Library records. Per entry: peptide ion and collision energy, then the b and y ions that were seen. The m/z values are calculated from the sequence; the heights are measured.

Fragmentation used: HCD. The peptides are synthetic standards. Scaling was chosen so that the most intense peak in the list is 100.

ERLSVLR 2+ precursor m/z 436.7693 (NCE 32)
Peak: 175.1190 / 100.0 [y1]
Peak: 286.1510 / 12.0 [b2]
Peak: 288.2030 / 12.0 [y2]
Peak: 372.2480 / 58.0 [y6(2+)]
Peak: 387.2714 / 10.0 [y3]
Peak: 474.3035 / 39.0 [y4]
Peak: 486.2671 / 10.0 [b4]
Peak: 585.3355 / 42.0 [b5]
Peak: 587.3875 / 50.0 [y5]
Peak: 698.4196 / 28.0 [b6]

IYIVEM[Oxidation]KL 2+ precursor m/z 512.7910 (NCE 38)
Peak: 132.1019 / 45.0 [y1]
Peak: 260.1969 / 42.0 [y2]
Peak: 277.1547 / 100.0 [b2]
Peak: 407.2323 / 44.0 [y3]
Peak: 536.2748 / 20.0 [y4]
Peak: 635.3433 / 39.0 [y5]
Peak: 748.4274 / 17.0 [y6]
Peak: 911.4907 / 14.0 [y7]

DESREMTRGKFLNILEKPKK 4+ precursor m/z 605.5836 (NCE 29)
Peak: 147.1128 / 100.0 [y1]
Peak: 245.0768 / 30.8 [b2]
Peak: 275.2078 / 7.7 [y2]
Peak: 371.7447 / 15.4 [y6(2+)]
Peak: 372.2605 / 46.1 [y3]
Peak: 484.2418 / 7.7 [b12(3+)]
Peak: 500.3555 / 23.1 [y4]
Peak: 522.2560 / 15.4 [b13(3+)]
Peak: 558.0138 / 23.1 [y14(3+)]
Peak: 559.9507 / 38.5 [b14(3+)]
Peak: 597.6454 / 15.4 [b15(3+)]
Peak: 601.6940 / 15.4 [y15(3+)]
Peak: 629.3981 / 69.2 [y5]
Peak: 669.3170 / 15.4 [b11(2+)]
Peak: 725.8590 / 38.5 [b12(2+)]
Peak: 742.4822 / 76.9 [y6]
Peak: 758.4072 / 46.1 [b19(3+)]
Peak: 782.8805 / 76.9 [b13(2+)]
Peak: 839.4225 / 46.1 [b14(2+)]
Peak: 855.5662 / 15.4 [y7]
Peak: 895.9645 / 15.4 [b15(2+)]
Peak: 960.4858 / 15.4 [b16(2+)]
Peak: 1024.5333 / 15.4 [b17(2+)]

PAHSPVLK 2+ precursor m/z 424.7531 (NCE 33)
Peak: 147.1128 / 100.0 [y1]
Peak: 169.0972 / 16.0 [b2]
Peak: 245.6241 / 7.0 [b5(2+)]
Peak: 260.1969 / 40.0 [y2]
Peak: 295.1583 / 8.0 [b6(2+)]
Peak: 306.1561 / 17.0 [b3]
Peak: 340.7081 / 46.0 [y6(2+)]
Peak: 376.2267 / 18.0 [y7(2+)]
Peak: 393.1881 / 21.0 [b4]
Peak: 456.3181 / 49.0 [y4]
Peak: 490.2408 / 11.0 [b5]
Peak: 543.3501 / 40.0 [y5]
Peak: 589.3093 / 28.0 [b6]
Peak: 680.4090 / 28.0 [y6]
Peak: 751.4461 / 20.0 [y7]

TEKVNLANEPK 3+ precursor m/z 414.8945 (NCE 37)
Peak: 147.1128 / 17.0 [y1]
Peak: 231.0975 / 6.0 [b2]
Peak: 244.1656 / 100.0 [y2]
Peak: 359.1925 / 3.0 [b3]
Peak: 373.2082 / 3.0 [y3]
Peak: 458.2609 / 9.0 [b4]
Peak: 487.2511 / 14.0 [y4]
Peak: 558.2882 / 20.0 [y5]
Peak: 572.3038 / 9.0 [b5]
Peak: 671.3723 / 4.0 [y6]
Peak: 685.3879 / 2.0 [b6]
Peak: 785.4152 / 5.0 [y7]
Peak: 884.4836 / 3.0 [y8]

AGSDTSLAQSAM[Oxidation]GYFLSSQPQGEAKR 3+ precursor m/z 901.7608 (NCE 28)
Peak: 129.0659 / 10.6 [b2]
Peak: 175.1190 / 43.9 [y1]
Peak: 216.0979 / 9.1 [b3]
Peak: 331.1248 / 27.3 [b4]
Peak: 374.2510 / 9.1 [y3]
Peak: 393.2169 / 18.2 [y7(2+)]
Peak: 432.1725 / 21.2 [b5]
Peak: 519.2045 / 10.6 [b6]
Peak: 544.2782 / 12.1 [y10(2+)]
Peak: 560.3151 / 13.6 [y5]
Peak: 632.2886 / 19.7 [b7]
Peak: 784.3968 / 15.1 [y14(2+)]
Peak: 785.4265 / 100.0 [y7]
Peak: 831.3843 / 7.6 [b9]
Peak: 857.9145 / 15.1 [y15(2+)]
Peak: 913.4850 / 7.6 [y8]
Peak: 936.9491 / 34.8 [y17(2+)]
Peak: 1000.5170 / 19.7 [y9]
Peak: 1000.9784 / 42.4 [y18(2+)]
Peak: 1036.4969 / 63.6 [y19(2+)]
Peak: 1087.5491 / 56.1 [y10]
Peak: 1093.0389 / 25.8 [y20(2+)]
Peak: 1136.5549 / 27.3 [y21(2+)]
Peak: 1187.0789 / 10.6 [y22(2+)]
Peak: 1200.6332 / 24.2 [y11]
Peak: 1347.7015 / 24.2 [y12]

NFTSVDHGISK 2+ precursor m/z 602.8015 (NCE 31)
Peak: 147.1128 / 7.0 [y1]
Peak: 234.1448 / 16.0 [y2]
Peak: 262.1186 / 37.0 [b2]
Peak: 347.2289 / 3.0 [y3]
Peak: 363.1663 / 11.0 [b3]
Peak: 378.2060 / 1.0 [y7(2+)]
Peak: 404.2504 / 17.0 [y4]
Peak: 421.7220 / 6.0 [y8(2+)]
Peak: 472.2458 / 16.0 [y9(2+)]
Peak: 486.2327 / 3.0 [b9(2+)]
Peak: 541.3093 / 28.0 [y5]
Peak: 545.7800 / 14.0 [y10(2+)]
Peak: 656.3362 / 20.0 [y6]
Peak: 755.4046 / 16.0 [y7]
Peak: 801.3526 / 2.0 [b7]
Peak: 842.4366 / 57.0 [y8]
Peak: 858.3741 / 4.0 [b8]
Peak: 943.4843 / 100.0 [y9]
Peak: 971.4581 / 5.0 [b9]
Peak: 1058.4901 / 2.0 [b10]
Peak: 1090.5527 / 3.0 [y10]

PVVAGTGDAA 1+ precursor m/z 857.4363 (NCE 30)
Peak: 197.1284 / 80.0 [b2]
Peak: 296.1969 / 100.0 [b3]
Peak: 367.2340 / 58.0 [b4]
Peak: 424.2554 / 18.0 [b5]
Peak: 434.1881 / 9.0 [y5]
Peak: 491.2096 / 18.0 [y6]
Peak: 525.3031 / 14.0 [b6]
Peak: 562.2467 / 41.0 [y7]
Peak: 661.3151 / 26.0 [y8]
Peak: 697.3515 / 49.0 [b8]
Peak: 768.3887 / 14.0 [b9]

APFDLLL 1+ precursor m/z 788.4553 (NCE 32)
Peak: 169.0972 / 24.0 [b2]
Peak: 245.1860 / 6.0 [y2]
Peak: 316.1656 / 14.0 [b3]
Peak: 431.1925 / 100.0 [b4]
Peak: 544.2766 / 69.0 [b5]
Peak: 657.3607 / 28.0 [b6]
Peak: 717.4182 / 4.0 [y6]

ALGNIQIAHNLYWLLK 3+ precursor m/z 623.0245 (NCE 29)
Peak: 147.1128 / 15.6 [y1]
Peak: 185.1284 / 29.9 [b2]
Peak: 242.1499 / 11.7 [b3]
Peak: 260.1969 / 16.9 [y2]
Peak: 373.2809 / 3.9 [y3]
Peak: 543.8083 / 5.2 [y8(2+)]
Peak: 635.8690 / 9.1 [y10(2+)]
Peak: 699.8983 / 11.7 [y11(2+)]
Peak: 756.4403 / 3.9 [y12(2+)]
Peak: 813.4617 / 16.9 [y13(2+)]
Peak: 841.9725 / 100.0 [y14(2+)]
Peak: 949.5505 / 5.2 [y7]
Peak: 1086.6095 / 11.7 [y8]
Peak: 1157.6466 / 13.0 [y9]

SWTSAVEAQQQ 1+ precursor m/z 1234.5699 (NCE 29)
Peak: 147.0764 / 47.5 [y1]
Peak: 274.1186 / 37.3 [b2]
Peak: 275.1350 / 100.0 [y2]
Peak: 375.1663 / 32.2 [b3]
Peak: 403.1936 / 55.9 [y3]
Peak: 462.1983 / 11.9 [b4]
Peak: 474.2307 / 50.8 [y4]
Peak: 533.2354 / 76.3 [b5]
Peak: 603.2733 / 40.7 [y5]
Peak: 632.3038 / 91.5 [b6]
Peak: 702.3417 / 27.1 [y6]
Peak: 761.3464 / 57.6 [b7]
Peak: 773.3788 / 6.8 [y7]
Peak: 832.3835 / 61.0 [b8]
Peak: 860.4108 / 8.5 [y8]
Peak: 960.4421 / 35.6 [b9]
Peak: 961.4585 / 11.9 [y9]
Peak: 1088.5007 / 35.6 [b10]

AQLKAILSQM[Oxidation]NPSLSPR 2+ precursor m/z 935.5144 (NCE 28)
Peak: 175.1190 / 22.2 [y1]
Peak: 200.1030 / 55.6 [b2]
Peak: 272.1717 / 11.1 [y2]
Peak: 313.1870 / 33.3 [b3]
Peak: 359.2037 / 33.3 [y3]
Peak: 441.2820 / 22.2 [b4]
Peak: 512.3191 / 77.8 [b5]
Peak: 625.4032 / 55.6 [b6]
Peak: 656.3726 / 44.4 [y6]
Peak: 738.4872 / 55.6 [b7]
Peak: 770.4155 / 22.2 [y7]
Peak: 779.4245 / 66.7 [y14(2+)]
Peak: 835.9666 / 44.4 [y15(2+)]
Peak: 917.4509 / 55.6 [y8]
Peak: 1045.5095 / 33.3 [y9]
Peak: 1132.5415 / 100.0 [y10]
Peak: 1245.6256 / 100.0 [y11]
Peak: 1358.7097 / 55.6 [y12]
Peak: 1429.7468 / 66.7 [y13]

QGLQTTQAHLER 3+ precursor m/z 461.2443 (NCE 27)
Peak: 175.1190 / 15.4 [y1]
Peak: 186.0873 / 9.2 [b2]
Peak: 277.6559 / 21.5 [y4(2+)]
Peak: 299.1714 / 24.6 [b3]
Peak: 304.1616 / 12.3 [y2]
Peak: 313.1745 / 9.2 [y5(2+)]
Peak: 377.2037 / 15.4 [y6(2+)]
Peak: 417.2456 / 32.3 [y3]
Peak: 427.7276 / 50.8 [y7(2+)]
Peak: 478.2514 / 100.0 [y8(2+)]
Peak: 542.2807 / 21.5 [y9(2+)]
Peak: 554.3045 / 33.8 [y4]
Peak: 598.8228 / 12.3 [y10(2+)]
Peak: 625.3416 / 35.4 [y5]
Peak: 627.3335 / 13.8 [y11(2+)]
Peak: 753.4002 / 16.9 [y6]
Peak: 854.4479 / 4.6 [y7]
Peak: 955.4955 / 9.2 [y8]

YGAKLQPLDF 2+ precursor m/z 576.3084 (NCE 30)
Peak: 166.0863 / 62.0 [y1]
Peak: 221.0921 / 23.0 [b2]
Peak: 281.1132 / 62.0 [y2]
Peak: 292.1292 / 6.0 [b3]
Peak: 331.1870 / 10.0 [b6(2+)]
Peak: 379.7134 / 42.0 [b7(2+)]
Peak: 394.1973 / 3.0 [y3]
Peak: 420.2242 / 9.0 [b4]
Peak: 436.2554 / 2.0 [b8(2+)]
Peak: 491.2500 / 39.0 [y4]
Peak: 493.7689 / 11.0 [b9(2+)]
Peak: 533.3082 / 13.0 [b5]
Peak: 619.3086 / 2.0 [y5]
Peak: 661.3668 / 100.0 [b6]
Peak: 758.4196 / 6.0 [b7]
Peak: 860.4876 / 3.0 [y7]
Peak: 871.5036 / 35.0 [b8]
Peak: 931.5247 / 4.0 [y8]
Peak: 986.5306 / 20.0 [b9]
Peak: 988.5462 / 10.0 [y9]